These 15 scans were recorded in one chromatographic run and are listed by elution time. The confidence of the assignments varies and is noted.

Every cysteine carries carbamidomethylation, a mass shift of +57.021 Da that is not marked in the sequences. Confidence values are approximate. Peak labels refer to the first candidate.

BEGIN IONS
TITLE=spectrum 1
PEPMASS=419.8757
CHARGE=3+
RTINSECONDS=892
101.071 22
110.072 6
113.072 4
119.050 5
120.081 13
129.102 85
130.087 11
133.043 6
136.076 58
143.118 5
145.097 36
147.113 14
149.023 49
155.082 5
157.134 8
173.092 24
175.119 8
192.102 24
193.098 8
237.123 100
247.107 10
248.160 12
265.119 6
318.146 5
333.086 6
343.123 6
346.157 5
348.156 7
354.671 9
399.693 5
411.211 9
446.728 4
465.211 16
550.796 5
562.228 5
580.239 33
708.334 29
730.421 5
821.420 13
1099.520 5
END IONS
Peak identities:
147.113 → y1
248.160 → y2
465.211 → y4
580.239 → y5
708.334 → y6
354.671 → y6^2+
821.420 → y7
411.211 → y7^2+
446.728 → y8^2+
265.119 → b2
129.102 → y1-H2O
130.087 → y1-NH3
562.228 → y5-H2O
346.157 → y6-NH3^2+
247.107 → b2-H2O
348.156 → b3-H2O
237.123 → a2
145.097 → internal-TA-CO
155.082 → internal-TA-H2O
173.092 → internal-TA
333.086 → internal-DGC
133.043 → C(cam) immonium
136.076 → Y immonium
Peptide: TYTALKDGCTK [confident]
Formula: C53H88N14O19S | Explained intensity: 74% | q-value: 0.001

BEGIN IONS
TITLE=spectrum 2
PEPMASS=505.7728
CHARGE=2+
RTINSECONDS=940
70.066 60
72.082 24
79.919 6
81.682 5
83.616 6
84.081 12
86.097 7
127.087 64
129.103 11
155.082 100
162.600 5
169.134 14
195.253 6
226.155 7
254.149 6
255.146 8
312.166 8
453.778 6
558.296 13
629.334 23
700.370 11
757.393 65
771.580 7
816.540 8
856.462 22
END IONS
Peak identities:
558.296 → y6
629.334 → y7
700.370 → y8
757.393 → y9
856.462 → y10
155.082 → b2
254.149 → b3
255.146 → y2-NH3
312.166 → y3-NH3
127.087 → a2
226.155 → a3
70.066 → P immonium
72.082 → V immonium
Peptide: GPVGAAGATGPR [fairly confident]
Formula: C42H71N15O14 | Explained intensity: 81% | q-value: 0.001

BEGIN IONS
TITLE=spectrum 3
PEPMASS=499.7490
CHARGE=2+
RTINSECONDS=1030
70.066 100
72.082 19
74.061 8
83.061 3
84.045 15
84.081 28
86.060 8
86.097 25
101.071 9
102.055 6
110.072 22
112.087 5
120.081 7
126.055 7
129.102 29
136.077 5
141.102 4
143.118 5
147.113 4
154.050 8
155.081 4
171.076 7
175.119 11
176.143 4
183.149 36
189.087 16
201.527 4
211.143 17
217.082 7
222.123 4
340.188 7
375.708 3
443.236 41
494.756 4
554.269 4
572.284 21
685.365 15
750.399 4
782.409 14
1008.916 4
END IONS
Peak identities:
175.119 → y1
443.236 → y4
222.123 → y4^2+
572.284 → y5
685.365 → y6
782.409 → y7
217.082 → b2
554.269 → y5-H2O
189.087 → a2
183.149 → internal-PL-CO
211.143 → internal-PL
340.188 → internal-EPL
70.066 → P immonium
84.045 → E-H2O immonium
86.097 → L/I immonium
102.055 → E immonium
112.087 → R-NH3 immonium
Peptide: SEPLEPNGR [confident]
Formula: C41H67N13O16 | Explained intensity: 63% | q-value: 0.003

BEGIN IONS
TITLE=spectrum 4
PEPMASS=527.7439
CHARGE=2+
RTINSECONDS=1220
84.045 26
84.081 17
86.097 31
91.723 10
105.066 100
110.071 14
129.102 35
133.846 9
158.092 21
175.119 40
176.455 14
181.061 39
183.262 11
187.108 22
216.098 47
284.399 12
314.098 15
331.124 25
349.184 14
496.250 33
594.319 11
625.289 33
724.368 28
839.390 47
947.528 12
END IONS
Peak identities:
175.119 → y1
349.184 → y3
496.250 → y4
625.289 → y5
724.368 → y6
839.390 → y7
216.098 → b2
331.124 → b3
158.092 → y1-NH3
314.098 → b3-NH3
84.045 → E-H2O immonium
Peptide: SQDVEFSSR [confident]
Formula: C43H67N13O18 | Explained intensity: 49% | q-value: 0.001

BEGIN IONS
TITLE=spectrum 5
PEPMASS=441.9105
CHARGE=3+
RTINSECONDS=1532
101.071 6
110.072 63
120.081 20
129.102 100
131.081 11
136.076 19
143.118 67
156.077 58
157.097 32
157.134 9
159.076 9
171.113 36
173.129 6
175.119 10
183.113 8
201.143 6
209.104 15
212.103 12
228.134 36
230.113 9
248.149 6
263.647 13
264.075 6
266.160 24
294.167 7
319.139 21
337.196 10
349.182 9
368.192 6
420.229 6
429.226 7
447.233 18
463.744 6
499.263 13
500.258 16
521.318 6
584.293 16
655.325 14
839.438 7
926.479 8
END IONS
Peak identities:
156.077 → y1
319.139 → y2
447.233 → y3
584.293 → y4
655.325 → y5
420.229 → y7^2+
926.479 → y8
463.744 → y8^2+
499.263 → y9^2+
171.113 → b2
228.134 → b3
429.226 → y3-H2O
143.118 → a2
129.102 → internal-GV-CO
131.081 → internal-AS-CO
157.097 → internal-GV
159.076 → internal-AS
209.104 → internal-AH
212.103 → internal-ASA-H2O
230.113 → internal-ASA
266.160 → internal-HK
337.196 → internal-AHK
500.258 → internal-AHKY
110.072 → H immonium
136.076 → Y immonium
Peptide: VAGVASALAHKYH [confident]
Formula: C60H94N18O16 | Explained intensity: 83% | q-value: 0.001

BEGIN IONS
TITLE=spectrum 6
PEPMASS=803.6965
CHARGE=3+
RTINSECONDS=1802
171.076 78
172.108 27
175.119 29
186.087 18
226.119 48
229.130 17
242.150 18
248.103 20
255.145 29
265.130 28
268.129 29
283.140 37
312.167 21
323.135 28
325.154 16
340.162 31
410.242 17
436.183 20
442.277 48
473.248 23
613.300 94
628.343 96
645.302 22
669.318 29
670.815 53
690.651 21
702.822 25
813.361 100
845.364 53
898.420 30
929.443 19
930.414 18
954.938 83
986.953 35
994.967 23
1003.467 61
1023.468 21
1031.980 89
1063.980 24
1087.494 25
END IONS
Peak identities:
175.119 → y1
442.277 → y4
628.343 → y6
929.443 → y9
645.302 → y12^2+
702.822 → y13^2+
845.364 → y16^2+
930.414 → y18^2+
986.953 → y19^2+
1063.980 → y21^2+
283.140 → b3
340.162 → b4
312.167 → y3-NH3
613.300 → y12-CH4SO^2+
670.815 → y13-CH4SO^2+
813.361 → y16-CH4SO^2+
898.420 → y18-CH4SO^2+
954.938 → y19-CH4SO^2+
1031.980 → y21-CH4SO^2+
265.130 → b3-H2O
323.135 → b4-NH3
255.145 → a3
268.129 → internal-GPP[Oxidation]
325.154 → internal-GPP[Oxidation]G
Peptide: GPQGPP[Oxidation]GLP[Oxidation]GDDGM[Oxidation]RGEDGEIGPR [tentative]

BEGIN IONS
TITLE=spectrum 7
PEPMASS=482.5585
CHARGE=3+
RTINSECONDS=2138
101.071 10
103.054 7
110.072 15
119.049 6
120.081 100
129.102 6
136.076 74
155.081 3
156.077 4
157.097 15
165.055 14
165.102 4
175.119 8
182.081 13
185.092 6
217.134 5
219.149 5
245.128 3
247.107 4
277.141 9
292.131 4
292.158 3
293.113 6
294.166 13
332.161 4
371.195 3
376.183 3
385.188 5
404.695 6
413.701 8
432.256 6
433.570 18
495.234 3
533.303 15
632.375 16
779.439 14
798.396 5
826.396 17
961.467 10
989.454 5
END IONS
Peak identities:
182.081 → y1
294.166 → b2
385.188 → b7^2+
826.396 → b8
413.701 → b8^2+
989.454 → b9
495.234 → b9^2+
292.131 → y2-H2O
293.113 → y2-NH3
277.141 → b2-NH3
376.183 → b7-H2O^2+
404.695 → b8-H2O^2+
798.396 → a8
961.467 → a9
155.081 → internal-PG
101.071 → Q immonium
110.072 → H immonium
120.081 → F immonium
136.076 → Y immonium
Peptide: HRPGYGTGYFQY [fairly confident]
Formula: C68H88N18O18 | Explained intensity: 65% | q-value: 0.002

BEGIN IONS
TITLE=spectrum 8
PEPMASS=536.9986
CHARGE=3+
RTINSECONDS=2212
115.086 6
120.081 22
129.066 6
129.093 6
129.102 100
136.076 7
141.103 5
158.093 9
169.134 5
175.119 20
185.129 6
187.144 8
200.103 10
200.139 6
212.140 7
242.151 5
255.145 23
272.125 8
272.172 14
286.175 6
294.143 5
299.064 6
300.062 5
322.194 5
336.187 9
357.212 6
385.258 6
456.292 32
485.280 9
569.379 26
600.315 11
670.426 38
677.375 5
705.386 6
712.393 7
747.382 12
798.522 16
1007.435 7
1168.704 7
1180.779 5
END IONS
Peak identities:
175.119 → y1
272.172 → y2
385.258 → y3
456.292 → y4
569.379 → y5
670.426 → y6
798.522 → y7
1168.704 → y11
200.139 → b2
712.393 → b7
158.093 → y1-NH3
255.145 → y2-NH3
212.140 → b4-H2O^2+
185.129 → internal-IA
200.103 → internal-AQ
242.151 → internal-QL
272.125 → internal-N[Deamidated]GV
286.175 → internal-TIA
Peptide: KAQLN[Deamidated]GVVKTIALPR [fairly confident]
Formula: C72H129N21O20 | Explained intensity: 49%

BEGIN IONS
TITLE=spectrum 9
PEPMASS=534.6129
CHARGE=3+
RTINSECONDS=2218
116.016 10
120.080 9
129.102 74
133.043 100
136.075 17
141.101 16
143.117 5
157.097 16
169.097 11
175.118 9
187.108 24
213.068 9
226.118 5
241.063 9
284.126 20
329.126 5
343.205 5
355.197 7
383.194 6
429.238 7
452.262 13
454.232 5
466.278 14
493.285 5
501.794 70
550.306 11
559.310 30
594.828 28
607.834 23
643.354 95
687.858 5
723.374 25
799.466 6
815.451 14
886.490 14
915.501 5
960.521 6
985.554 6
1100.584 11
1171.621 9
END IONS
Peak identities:
187.108 → y2
343.205 → y3
452.262 → y8^2+
501.794 → y9^2+
559.310 → y10^2+
594.828 → y11^2+
643.354 → y12^2+
429.238 → y12^3+
723.374 → y13^2+
157.097 → b2
169.097 → y2-H2O
815.451 → y7-NH3
886.490 → y8-NH3
985.554 → y9-NH3
493.285 → y9-NH3^2+
1100.584 → y10-NH3
550.306 → y10-H2O^2+
1171.621 → y11-NH3
129.102 → a2
284.126 → internal-PAD
329.126 → internal-CPA
383.194 → internal-PADV
454.232 → internal-PADVA
133.043 → C(cam) immonium
136.075 → Y immonium
Peptide: GVCPADVAYRVARPA [confident]
Formula: C69H112N22O20S | Explained intensity: 82% | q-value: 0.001

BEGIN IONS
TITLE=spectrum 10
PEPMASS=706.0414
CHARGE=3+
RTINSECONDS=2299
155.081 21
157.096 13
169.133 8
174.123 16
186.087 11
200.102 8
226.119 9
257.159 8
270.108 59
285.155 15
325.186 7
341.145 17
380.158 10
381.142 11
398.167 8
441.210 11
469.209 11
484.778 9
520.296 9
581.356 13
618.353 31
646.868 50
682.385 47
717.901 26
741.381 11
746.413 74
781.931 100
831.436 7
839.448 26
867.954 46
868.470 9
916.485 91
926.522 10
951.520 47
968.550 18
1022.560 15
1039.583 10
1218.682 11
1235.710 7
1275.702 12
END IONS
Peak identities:
968.550 → y8
484.778 → y8^2+
1039.583 → y9
520.296 → y9^2+
1235.710 → y11
618.353 → y11^2+
646.868 → y12^2+
682.385 → y13^2+
717.901 → y14^2+
746.413 → y15^2+
781.931 → y16^2+
839.448 → y17^2+
867.954 → y18^2+
916.485 → y19^2+
157.096 → b2
285.155 → b3
581.356 → y5-NH3
741.381 → y6-NH3
951.520 → y8-NH3
1022.560 → y9-NH3
1218.682 → y11-NH3
1275.702 → y12-NH3
257.159 → a3
155.081 → internal-PG
186.087 → internal-GQ
200.102 → internal-AGA
226.119 → internal-QP
270.108 → internal-PGD
325.186 → internal-AGPV
341.145 → internal-PGDA
398.167 → internal-QPGD
Peptide: VGQPGDAGAAGPVAPLCPGR[Methyl]VR [leaning] / VGQPGDAGAAGPVAPLCPGRVR[Methyl] [doubtful]
Too few site-determining ions to place the modification firmly.

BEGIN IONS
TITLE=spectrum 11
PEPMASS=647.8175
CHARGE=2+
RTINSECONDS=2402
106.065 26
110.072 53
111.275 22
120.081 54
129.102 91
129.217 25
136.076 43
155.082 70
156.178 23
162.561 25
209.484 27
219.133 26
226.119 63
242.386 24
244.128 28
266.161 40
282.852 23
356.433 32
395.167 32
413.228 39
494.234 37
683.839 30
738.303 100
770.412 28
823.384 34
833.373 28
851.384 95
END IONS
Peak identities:
219.133 → y2
395.167 → b4
494.234 → b5
738.303 → b7
851.384 → b8
833.373 → b8-H2O
226.119 → internal-PGA
110.072 → H immonium
Peptide: AADHVEDLPGALS [fairly confident]
Formula: C55H87N15O21 | Explained intensity: 39% | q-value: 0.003

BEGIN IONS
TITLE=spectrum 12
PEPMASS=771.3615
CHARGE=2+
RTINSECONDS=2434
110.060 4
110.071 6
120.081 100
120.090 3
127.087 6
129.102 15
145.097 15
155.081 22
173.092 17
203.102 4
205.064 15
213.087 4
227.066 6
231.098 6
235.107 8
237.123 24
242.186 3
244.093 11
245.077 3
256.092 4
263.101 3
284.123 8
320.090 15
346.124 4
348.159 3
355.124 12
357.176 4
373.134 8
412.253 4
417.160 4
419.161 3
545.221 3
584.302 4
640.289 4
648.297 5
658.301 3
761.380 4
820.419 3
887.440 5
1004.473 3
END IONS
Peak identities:
237.123 → y2
173.092 → b2
417.160 → b4
545.221 → b5
658.301 → b6
887.440 → b8
820.419 → y8-CH4SO
155.081 → b2-H2O
284.123 → b3-H2O
640.289 → b6-H2O
145.097 → a2
203.102 → internal-TE-CO
205.064 → internal-M[Oxidation]G
213.087 → internal-TE-H2O
227.066 → internal-ED-H2O
231.098 → internal-TE
235.107 → internal-DF-CO
242.186 → internal-LK
244.093 → internal-DQ
245.077 → internal-ED
263.101 → internal-DF
320.090 → internal-M[Oxidation]GD
346.124 → internal-TED
348.159 → internal-TVM[Oxidation]
355.124 → internal-EDQ-H2O
357.176 → internal-DQL
373.134 → internal-EDQ
419.161 → internal-VM[Oxidation]GD
120.081 → F immonium
Peptide: ATEDQLKTVM[Oxidation]GDFA [fairly confident]
Formula: C65H104N16O25S | Explained intensity: 85% | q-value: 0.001

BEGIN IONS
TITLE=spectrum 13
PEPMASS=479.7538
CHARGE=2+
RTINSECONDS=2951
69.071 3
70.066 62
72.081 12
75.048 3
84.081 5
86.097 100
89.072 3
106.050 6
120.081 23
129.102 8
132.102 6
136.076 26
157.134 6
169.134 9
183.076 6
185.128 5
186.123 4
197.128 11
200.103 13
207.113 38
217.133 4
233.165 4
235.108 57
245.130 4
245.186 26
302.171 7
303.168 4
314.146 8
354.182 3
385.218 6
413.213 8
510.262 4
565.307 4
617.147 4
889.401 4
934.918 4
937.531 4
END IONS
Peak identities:
106.050 → y1
302.171 → y3
200.103 → b2
314.146 → b3
413.213 → b4
510.262 → b5
183.076 → b2-NH3
385.218 → a4
70.066 → P immonium
72.081 → V immonium
120.081 → F immonium
Peptide: AQNVPFPVS [fairly confident]
Formula: C44H67N11O13 | Explained intensity: 31% | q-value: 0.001

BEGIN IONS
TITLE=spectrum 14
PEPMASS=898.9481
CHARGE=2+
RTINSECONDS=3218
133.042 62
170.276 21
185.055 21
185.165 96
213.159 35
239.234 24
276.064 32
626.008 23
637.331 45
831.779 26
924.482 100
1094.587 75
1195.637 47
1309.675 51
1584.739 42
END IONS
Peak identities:
637.331 → y5
924.482 → y8
1094.587 → y10
1195.637 → y11
1309.675 → y12
1584.739 → y14
213.159 → b2
185.165 → a2
276.064 → internal-CD
133.042 → C(cam) immonium
Peptide: IVCDNTGISTVSRDIF [fairly confident]
Formula: C76H125N21O27S | Explained intensity: 83% | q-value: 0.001

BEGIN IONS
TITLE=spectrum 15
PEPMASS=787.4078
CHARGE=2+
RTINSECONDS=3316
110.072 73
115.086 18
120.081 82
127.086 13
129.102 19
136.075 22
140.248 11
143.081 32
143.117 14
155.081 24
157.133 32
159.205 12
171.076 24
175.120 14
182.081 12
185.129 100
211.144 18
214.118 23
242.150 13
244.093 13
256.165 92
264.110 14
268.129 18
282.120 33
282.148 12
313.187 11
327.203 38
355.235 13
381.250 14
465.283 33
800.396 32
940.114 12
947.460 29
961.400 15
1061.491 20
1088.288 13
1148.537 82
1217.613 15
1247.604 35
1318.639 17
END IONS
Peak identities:
175.120 → y1
800.396 → y6
947.460 → y7
1148.537 → y9
1247.604 → y10
1318.639 → y11
185.129 → b2
256.165 → b3
327.203 → b4
157.133 → a2
115.086 → internal-AA-CO
143.081 → internal-AA
214.118 → internal-AAA
242.150 → internal-AAV
313.187 → internal-AAAV
120.081 → F immonium
136.075 → Y immonium
Peptide: LAAAVSNFGYD[Methyl]LYR [tentative] / LAAAVSNFGYDLYR[Methyl] [doubtful]
Too few site-determining ions to place the modification firmly.

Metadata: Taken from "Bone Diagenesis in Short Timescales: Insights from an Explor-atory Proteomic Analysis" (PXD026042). Species: Rattus rattus. Exploratory bottom-up proteomics of rat limb bones to see how post-mortem conditions affect bone protein decay over short forensic timescales. Whole carcasses and excised fleshed limbs were exposed on a plastic surface, and defleshed bones were buried in soil. Samples were retrieved at intervals over 28 weeks, with 0-week controls. Experimental condition: material: limb bone; extract: acid-insoluble guanidine hydrochloride extract. The digest was prepared with trypsin. Acquired on Q Exactive HF.